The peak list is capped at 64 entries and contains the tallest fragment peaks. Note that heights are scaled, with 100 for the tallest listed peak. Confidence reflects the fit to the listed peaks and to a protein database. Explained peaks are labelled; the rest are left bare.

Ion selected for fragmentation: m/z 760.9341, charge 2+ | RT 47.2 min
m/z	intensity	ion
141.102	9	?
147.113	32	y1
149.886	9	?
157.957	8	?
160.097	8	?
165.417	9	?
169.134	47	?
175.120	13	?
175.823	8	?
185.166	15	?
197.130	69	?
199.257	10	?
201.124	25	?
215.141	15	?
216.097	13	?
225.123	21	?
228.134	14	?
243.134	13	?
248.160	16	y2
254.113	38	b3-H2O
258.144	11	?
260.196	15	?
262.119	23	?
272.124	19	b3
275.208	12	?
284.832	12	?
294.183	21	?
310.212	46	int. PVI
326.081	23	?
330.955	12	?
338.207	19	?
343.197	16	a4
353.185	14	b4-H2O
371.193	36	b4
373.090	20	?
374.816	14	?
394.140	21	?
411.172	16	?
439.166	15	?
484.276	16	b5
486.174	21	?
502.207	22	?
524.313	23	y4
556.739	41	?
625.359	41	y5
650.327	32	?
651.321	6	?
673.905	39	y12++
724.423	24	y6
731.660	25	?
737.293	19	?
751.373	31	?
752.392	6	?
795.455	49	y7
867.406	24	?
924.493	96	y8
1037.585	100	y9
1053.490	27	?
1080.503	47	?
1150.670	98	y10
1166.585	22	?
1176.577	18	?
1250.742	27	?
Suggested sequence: SSPVILEAVTYLTK
Probability: 99%
Mods: none | Explained intensity: 44% | Backbone bonds with an ion: 11 of 13 | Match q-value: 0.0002 | Residues whose order the peaks leave open: Y11-L12

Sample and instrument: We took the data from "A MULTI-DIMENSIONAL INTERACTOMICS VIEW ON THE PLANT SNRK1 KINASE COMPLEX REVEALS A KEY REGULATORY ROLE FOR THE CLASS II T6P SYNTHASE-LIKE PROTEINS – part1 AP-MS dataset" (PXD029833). Sample: Arabidopsis thaliana. For digestion, trypsin was used.